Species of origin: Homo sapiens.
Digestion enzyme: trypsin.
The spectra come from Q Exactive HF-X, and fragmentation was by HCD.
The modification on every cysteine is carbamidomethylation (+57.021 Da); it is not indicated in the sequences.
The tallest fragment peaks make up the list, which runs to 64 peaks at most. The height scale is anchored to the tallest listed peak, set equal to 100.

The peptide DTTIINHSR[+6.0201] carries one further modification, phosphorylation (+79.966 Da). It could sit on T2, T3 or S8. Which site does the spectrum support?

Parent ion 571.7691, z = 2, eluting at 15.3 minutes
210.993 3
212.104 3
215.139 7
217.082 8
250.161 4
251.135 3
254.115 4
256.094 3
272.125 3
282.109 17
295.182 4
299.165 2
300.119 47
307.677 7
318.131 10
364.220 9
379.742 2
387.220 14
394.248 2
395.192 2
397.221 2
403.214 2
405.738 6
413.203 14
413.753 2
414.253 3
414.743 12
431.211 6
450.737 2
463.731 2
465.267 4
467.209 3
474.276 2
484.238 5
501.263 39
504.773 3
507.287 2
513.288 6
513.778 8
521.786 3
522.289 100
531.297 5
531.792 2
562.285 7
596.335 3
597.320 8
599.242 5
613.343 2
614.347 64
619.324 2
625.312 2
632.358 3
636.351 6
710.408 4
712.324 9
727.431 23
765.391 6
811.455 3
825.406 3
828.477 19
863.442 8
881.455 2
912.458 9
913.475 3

Site assignment: S8 (DTTIINHS[+79.9663]R[+6.0201]). Modification at S8 explains b_3+ at 318.131, b_4+ at 431.211 and y_5+ at 712.324; modification at T3 does not. With the modification on S8 there is a fit to b_2+ at 217.082, b_3+ at 318.131 and y_5+ at 712.324; with it on T2 there is not.

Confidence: 99%
Interpreted peaks:
599.242  y_4+
300.119  y_4++
712.324  y_5+
825.406  y_6+
413.203  y_6++
463.731  y_7++
217.082  b_2+
318.131  b_3+
431.211  b_4+
250.161  y_2-H3PO4+
387.220  y_3-H3PO4+
501.263  y_4-H3PO4+
251.135  y_4-H3PO4++
614.347  y_5-H3PO4+
307.677  y_5-H3PO4++
727.431  y_6-H3PO4+
364.220  y_6-H3PO4++
828.477  y_7-H3PO4+
414.743  y_7-H3PO4++
465.267  y_8-H3PO4++
215.139  int. TI